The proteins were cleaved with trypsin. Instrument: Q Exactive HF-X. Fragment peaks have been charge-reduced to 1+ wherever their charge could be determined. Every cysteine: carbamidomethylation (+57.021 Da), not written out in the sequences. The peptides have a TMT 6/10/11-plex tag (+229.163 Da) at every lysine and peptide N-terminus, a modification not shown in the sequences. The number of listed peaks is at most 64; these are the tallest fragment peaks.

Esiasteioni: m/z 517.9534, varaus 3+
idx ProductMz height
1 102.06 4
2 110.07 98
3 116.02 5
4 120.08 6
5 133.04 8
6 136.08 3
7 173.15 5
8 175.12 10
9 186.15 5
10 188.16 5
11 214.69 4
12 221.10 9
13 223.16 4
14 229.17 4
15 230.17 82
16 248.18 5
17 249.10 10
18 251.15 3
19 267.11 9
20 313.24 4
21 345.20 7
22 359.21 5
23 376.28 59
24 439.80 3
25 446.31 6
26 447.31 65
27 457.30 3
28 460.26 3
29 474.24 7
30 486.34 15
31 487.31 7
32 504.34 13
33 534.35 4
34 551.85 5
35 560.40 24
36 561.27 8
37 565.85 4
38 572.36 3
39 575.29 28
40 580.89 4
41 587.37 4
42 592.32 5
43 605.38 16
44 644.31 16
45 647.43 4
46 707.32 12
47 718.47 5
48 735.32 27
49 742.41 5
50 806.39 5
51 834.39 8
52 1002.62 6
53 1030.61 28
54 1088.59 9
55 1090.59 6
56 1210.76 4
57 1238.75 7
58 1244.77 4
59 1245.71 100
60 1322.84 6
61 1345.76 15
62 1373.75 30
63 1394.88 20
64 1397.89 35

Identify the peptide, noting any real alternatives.
ETDCVLTQK (confident)

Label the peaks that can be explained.
102.06 imm. E | 133.04 imm. C(cam) | 230.17 intact tag | 359.21 b1 | 376.28 y1 | 460.26 b2 | 487.31 y2-NH3 | 504.34 y2 | 575.29 b3 | 587.37 y3-H2O | 605.38 y3 | 707.32 a4 | 718.47 y4 | 735.32 b4 | 806.39 a5 | 834.39 b5

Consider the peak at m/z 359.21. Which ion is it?
At m/z 359.21: b1, corresponding to the first residue (E), charge 1+.

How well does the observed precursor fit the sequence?
The mass error is +0.2 ppm, as the calculated m/z is 517.9533.

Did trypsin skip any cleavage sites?
No, none.

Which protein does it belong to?
Poly(A) polymerase alpha (PAPOLA, P51003), residues 33 to 41.